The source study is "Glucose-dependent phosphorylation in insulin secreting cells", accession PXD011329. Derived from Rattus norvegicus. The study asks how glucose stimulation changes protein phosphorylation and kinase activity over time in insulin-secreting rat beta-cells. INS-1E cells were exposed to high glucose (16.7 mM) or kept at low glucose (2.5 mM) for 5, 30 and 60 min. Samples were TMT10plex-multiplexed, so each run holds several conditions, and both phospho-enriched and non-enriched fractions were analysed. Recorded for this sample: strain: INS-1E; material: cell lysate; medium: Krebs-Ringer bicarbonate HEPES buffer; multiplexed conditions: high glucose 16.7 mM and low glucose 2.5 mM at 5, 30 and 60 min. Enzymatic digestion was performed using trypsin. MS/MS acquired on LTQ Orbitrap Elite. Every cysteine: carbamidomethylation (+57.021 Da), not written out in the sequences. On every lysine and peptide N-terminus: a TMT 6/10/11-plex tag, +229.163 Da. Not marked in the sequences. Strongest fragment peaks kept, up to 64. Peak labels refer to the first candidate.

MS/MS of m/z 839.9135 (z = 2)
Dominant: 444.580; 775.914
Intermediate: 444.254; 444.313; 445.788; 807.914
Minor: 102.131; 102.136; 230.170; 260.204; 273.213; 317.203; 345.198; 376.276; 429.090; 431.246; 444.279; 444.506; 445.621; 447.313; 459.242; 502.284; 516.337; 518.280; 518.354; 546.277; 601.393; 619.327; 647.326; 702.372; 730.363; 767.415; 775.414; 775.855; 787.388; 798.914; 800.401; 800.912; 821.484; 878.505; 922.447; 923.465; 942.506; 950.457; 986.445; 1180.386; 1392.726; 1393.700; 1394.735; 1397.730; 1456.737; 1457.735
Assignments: [(376.276, "y1"), (447.313, "y2"), (518.354, "y3"), (345.198, "b1"), (459.242, "b2"), (546.277, "b3"), (647.326, "b4"), (601.393, "y4-CH4SO"), (730.363, "b5-CH4SO"), (317.203, "a1"), (431.246, "a2"), (518.280, "a3"), (619.327, "a4"), (807.914, "precursor-CH4SO^2"), (230.170, "intact tag")]
Call: DNSTM(ox)GYM(ox)AAK (0.90)
Formula: C64[13C]8H117N15[15N]2O24S2
Calculated monoisotopic mass: 1677.8108 Da
Intensity explained: 16%
Backbone bonds with an ion: 7 of 10
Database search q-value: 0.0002